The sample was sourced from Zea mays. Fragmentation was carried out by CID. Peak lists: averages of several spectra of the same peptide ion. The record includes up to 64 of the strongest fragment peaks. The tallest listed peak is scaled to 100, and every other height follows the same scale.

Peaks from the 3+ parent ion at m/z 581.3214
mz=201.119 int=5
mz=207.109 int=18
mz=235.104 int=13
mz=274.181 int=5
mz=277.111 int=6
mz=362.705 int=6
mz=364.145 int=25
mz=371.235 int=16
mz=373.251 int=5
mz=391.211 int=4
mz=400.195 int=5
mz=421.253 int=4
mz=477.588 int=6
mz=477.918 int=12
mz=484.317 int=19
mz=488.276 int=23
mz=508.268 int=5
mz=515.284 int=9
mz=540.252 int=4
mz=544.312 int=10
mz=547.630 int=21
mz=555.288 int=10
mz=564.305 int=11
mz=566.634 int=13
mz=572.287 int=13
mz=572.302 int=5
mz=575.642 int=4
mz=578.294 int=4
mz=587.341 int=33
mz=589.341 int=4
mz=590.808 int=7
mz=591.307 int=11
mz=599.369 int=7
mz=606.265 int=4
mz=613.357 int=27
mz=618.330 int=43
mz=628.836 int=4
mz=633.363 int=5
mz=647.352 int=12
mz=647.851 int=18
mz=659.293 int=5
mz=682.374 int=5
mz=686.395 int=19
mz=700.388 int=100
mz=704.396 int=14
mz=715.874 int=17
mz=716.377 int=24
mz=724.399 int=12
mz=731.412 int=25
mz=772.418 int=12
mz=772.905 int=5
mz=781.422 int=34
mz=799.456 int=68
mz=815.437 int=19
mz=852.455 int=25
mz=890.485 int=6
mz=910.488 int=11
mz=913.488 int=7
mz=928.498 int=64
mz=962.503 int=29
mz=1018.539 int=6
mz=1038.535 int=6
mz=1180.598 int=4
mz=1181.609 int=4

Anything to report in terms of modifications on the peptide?
No.

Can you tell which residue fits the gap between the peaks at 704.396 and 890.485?
Spacing 186.089 -> tryptophan (W), residue mass 186.079.

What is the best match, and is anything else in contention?
  TPLHLAAWAGHVDVVR (99%)

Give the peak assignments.
| m/z | ion |
|---|---|
| 781.422 | y7 |
| 587.341 | y5 |
| 852.455 | y8 |
| 716.377 | y13²⁺+i |
| 488.276 | y4 |
| 547.630 | y15³⁺ |
| 686.395 | b7-H2O |
| 647.851 | y12²⁺+i |
| 715.874 | y13²⁺ |
| 704.396 | b7 |
| 647.352 | y12²⁺ |
| 724.399 | y6 |
| 772.418 | y14²⁺ |
| 544.312 | b5-H2O |
| 555.288 | y10²⁺ |
| 515.284 | y14³⁺ |
| 590.808 | y11²⁺ |
| 890.485 | b8 |
| 1018.539 | b10 |
| 1038.535 | y9 |
| 362.705 | y6²⁺ |
| 477.588 | y13³⁺ |
| 373.251 | y3 |
| 400.195 | int(AAWA) |
| 633.363 | b6 |
| 274.181 | y2 |
| 391.211 | y7²⁺ |
| 575.642 | prec-NH3³⁺ |
| 578.294 | b11²⁺ |
| 1181.609 | y11+i |
| 1180.598 | y11 |